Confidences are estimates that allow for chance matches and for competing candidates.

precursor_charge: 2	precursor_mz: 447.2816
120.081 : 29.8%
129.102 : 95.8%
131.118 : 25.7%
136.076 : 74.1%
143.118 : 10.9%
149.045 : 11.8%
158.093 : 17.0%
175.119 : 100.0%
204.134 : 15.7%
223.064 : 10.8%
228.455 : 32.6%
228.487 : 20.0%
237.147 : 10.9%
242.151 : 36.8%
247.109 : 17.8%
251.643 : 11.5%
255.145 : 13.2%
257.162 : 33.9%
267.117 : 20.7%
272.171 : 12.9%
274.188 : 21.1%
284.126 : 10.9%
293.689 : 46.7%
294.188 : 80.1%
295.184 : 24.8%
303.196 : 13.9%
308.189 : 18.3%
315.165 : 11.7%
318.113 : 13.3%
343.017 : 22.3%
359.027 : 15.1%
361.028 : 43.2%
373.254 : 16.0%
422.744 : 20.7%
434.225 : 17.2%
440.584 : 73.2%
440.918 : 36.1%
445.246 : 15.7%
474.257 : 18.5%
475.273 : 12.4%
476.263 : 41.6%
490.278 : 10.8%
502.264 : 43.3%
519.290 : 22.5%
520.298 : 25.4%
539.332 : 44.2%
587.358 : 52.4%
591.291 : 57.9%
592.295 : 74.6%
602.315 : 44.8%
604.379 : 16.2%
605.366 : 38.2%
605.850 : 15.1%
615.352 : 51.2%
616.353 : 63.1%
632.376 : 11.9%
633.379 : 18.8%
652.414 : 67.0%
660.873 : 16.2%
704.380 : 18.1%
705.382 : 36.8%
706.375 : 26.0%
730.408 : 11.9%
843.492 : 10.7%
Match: LQIGPIPR, probability 95%
Modifications: none | Monoisotopic mass: 892.5494 Da | Explained intensity: 18% | Bond coverage: 4 of 7 | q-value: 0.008 | From protein: Cytoskeleton-associated protein 2-like (CKAP2L, Q8IYA6) | Protein positions: 664-671 | Species: Homo sapiens | Measured neutral mass: 892.549 Da
Fragment annotation:
175.119: y1
652.414: y6
539.332: y5
605.366: b6-NH3
242.151: b2
158.093: y1-NH3
604.379: b6-H2O
255.145: y2-NH3
272.171: y2
Likely also present: MYFDKYVLKPATEGK (4+), giving y2 204.134, y4 434.225, y6 602.315, y7 730.408, y8 843.492

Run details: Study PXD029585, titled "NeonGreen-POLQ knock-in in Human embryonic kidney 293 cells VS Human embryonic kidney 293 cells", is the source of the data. Species sampled: Homo sapiens. Recorded for this sample: strain: HEK-293T; material: nuclear extract; extract: mNeonGreen-Trap immunoprecipitation. Enzyme: trypsin. MS instrument: Orbitrap Exploris 480 | fragmentation: HCD.